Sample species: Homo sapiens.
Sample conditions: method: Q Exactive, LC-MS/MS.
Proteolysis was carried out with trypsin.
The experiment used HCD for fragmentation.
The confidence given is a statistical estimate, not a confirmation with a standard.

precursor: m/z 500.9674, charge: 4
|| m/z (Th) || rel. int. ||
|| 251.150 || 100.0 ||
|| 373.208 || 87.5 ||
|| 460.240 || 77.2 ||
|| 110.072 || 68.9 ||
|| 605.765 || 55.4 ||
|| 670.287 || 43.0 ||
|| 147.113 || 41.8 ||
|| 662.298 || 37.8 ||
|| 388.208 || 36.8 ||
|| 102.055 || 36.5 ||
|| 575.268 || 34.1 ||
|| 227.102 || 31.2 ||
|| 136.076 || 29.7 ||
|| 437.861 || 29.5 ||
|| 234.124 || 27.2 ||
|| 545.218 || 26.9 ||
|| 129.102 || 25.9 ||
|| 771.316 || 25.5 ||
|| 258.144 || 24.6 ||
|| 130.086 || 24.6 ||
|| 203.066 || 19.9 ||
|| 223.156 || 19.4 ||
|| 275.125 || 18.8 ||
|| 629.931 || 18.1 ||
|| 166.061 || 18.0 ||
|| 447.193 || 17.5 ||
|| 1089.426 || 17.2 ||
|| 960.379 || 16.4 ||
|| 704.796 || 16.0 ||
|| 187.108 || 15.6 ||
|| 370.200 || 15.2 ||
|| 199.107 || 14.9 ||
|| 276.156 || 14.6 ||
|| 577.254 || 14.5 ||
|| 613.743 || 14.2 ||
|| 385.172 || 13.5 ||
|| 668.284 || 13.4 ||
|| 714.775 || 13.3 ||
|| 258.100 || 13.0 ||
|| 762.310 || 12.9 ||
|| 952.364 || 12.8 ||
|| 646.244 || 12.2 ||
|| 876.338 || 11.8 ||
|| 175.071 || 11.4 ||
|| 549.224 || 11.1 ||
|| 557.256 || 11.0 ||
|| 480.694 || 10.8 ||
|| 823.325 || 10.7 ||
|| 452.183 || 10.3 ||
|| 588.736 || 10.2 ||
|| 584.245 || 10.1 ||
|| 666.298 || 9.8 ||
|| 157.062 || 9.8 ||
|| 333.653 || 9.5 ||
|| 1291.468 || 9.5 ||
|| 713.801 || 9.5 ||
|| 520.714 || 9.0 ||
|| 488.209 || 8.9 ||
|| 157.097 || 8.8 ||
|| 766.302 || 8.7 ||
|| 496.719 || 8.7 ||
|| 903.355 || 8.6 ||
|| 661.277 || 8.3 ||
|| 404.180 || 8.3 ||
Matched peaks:
102.055	immonium E
110.072	immonium H
129.102	y1-18
130.086	y1-17
136.076	immonium Y
147.113	y1
175.071	internal-SD-28
187.108	y3(2+)
199.107	internal-PE-28
203.066	internal-SD
223.156	a2
227.102	internal-PE
251.150	b2
258.144	y2-18
275.125	internal-HH
276.156	y2
333.653	b5(2+)
370.200	b3-18
373.208	y3
385.172	b9(3+)
388.208	b3
404.180	b10(3+)
447.193	b11(3+)
460.240	y4
488.209	internal-DERS
557.256	y5-18
575.268	y5
577.254	b9(2+)
584.245	y15(3+)
605.765	b10(2+)
629.931	y16(3+)
661.277	b11-18(2+)
662.298	y6
666.298	b5
668.284	y12(2+)
670.287	b11(2+)
704.796	b12-18(2+)
713.801	b12(2+)
762.310	b13-18(2+)
771.316	b13(2+)
Leading candidate: LHHYDERSDGESDSPEK
Confidence: 0.90
Chemical formula: C82H121N25O34 | Calculated monoisotopic mass: 1999.8508 Da | Mass error: -5.1 ppm | Matched intensity: 77% | Cleavages seen: 12 of 16 | Source protein: Amyloid-beta A4 precursor protein-binding family A member 1 (APBA1, Q02410) | Location: 235-251